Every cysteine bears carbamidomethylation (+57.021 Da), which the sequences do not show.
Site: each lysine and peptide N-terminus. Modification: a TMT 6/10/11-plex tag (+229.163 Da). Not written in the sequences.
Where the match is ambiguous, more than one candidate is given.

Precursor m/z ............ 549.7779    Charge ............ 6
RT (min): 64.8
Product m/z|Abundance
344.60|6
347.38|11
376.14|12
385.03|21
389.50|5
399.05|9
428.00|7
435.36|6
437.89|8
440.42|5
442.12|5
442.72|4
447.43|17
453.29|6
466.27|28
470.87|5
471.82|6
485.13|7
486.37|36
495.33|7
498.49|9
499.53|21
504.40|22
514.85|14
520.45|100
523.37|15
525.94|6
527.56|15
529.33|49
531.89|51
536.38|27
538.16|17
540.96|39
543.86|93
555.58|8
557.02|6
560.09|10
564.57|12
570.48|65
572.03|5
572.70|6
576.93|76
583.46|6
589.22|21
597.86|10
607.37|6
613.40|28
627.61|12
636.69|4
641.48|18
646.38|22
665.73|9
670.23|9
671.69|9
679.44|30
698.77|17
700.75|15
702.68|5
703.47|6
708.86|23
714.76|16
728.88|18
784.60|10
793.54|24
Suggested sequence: HQPQEFPTYVEPTNDEICEAFRK
Match confidence: very high, 99%
Calculated monoisotopic mass: 3292.6229 Da; Share of listed intensity explained: 28%; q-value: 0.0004; Measured neutral mass: 3292.624 Da; Order taken from the database: H1-Q2, P3-T8, Y9-E11, P12-E16, C18-A20, F21-R22
Fragment ions: 376.14 = y1 | 679.44 = y3 | 520.45 = y6++ | 576.93 = y7++ | 570.48 = y12+++ | 495.33 = b2 | 597.86 = b8++ | 793.54 = b11++ | 703.47 = b4-NH3

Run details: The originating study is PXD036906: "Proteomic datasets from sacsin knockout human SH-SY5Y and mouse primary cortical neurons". The sample analysed here came from Mus musculus. Cleaved with trypsin. Ion dissociation was performed by CID. The fragment scans are low resolution (about ±0.5 m/z).